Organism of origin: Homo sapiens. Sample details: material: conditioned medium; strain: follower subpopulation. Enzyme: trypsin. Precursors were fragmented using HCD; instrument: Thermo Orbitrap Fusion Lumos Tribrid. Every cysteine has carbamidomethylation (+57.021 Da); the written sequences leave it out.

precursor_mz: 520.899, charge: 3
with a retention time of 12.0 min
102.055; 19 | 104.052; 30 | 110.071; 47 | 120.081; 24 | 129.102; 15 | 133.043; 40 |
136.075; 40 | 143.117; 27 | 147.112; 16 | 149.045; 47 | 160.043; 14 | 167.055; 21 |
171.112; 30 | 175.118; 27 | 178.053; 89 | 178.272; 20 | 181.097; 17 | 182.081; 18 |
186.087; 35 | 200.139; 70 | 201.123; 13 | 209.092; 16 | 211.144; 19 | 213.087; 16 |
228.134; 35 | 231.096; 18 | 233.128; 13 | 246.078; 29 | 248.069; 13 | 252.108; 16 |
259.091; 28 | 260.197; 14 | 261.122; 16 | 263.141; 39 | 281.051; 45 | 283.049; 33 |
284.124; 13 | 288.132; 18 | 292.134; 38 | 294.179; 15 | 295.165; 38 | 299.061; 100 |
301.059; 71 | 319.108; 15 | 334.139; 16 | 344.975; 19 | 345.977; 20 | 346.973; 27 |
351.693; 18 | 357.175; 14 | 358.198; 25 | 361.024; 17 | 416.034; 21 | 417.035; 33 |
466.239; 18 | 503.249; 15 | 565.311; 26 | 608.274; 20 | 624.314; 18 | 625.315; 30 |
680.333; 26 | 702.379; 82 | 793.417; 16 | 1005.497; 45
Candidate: SGCNHPDLDVQYR
Reliability: 0.90
Next best: -
Mods: only the fixed ones | Chemical formula: C64H97N21O23S | Monoisotopic mass: 1559.6787 Da | Intensity explained: 16% | Cleavages seen: 6 of 12 | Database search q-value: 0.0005 | Observed mass: 1559.675 Da | Residues whose order the peaks leave open: S1-H5, P6-D7, Q11-Y12
Peak annotations:
110.071,imm(H)
133.043,imm(C(cam))
136.075,imm(Y)
175.118,y1
466.239,y3
503.249,y8(2+)
565.311,y4
680.333,y5
793.417,y6
1005.497,y8